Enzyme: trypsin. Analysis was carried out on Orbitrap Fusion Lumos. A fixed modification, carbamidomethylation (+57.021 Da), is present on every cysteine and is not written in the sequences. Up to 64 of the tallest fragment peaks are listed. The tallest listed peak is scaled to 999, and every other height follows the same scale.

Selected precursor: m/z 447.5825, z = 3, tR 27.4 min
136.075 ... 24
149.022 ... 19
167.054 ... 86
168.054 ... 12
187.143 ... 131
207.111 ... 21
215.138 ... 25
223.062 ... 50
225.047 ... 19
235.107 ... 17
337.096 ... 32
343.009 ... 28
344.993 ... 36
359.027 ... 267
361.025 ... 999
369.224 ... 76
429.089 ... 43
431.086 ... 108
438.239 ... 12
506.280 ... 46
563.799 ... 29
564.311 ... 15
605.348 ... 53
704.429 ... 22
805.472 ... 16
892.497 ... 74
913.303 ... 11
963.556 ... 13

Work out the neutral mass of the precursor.
1339.726 Da, which is the difference m/z − 1.00728 multiplied by 3.

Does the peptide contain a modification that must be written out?
None to report.

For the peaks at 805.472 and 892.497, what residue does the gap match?
They sit 87.025 apart, and that matches serine (S) (residue mass 87.032).

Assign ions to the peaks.
369.224  y3
506.280  y4
605.348  y5
704.429  y6
805.472  y7
892.497  y8
563.799  y10++
215.138  b2
438.239  y8-NH3++
187.143  a2
136.075  immonium Y

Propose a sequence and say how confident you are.
TIYASTVVHPPR
Confidence in the match: almost certain

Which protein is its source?
Neural/ectodermal development factor IMP-L2 (ImpL2, Q09024), residues 147 to 158.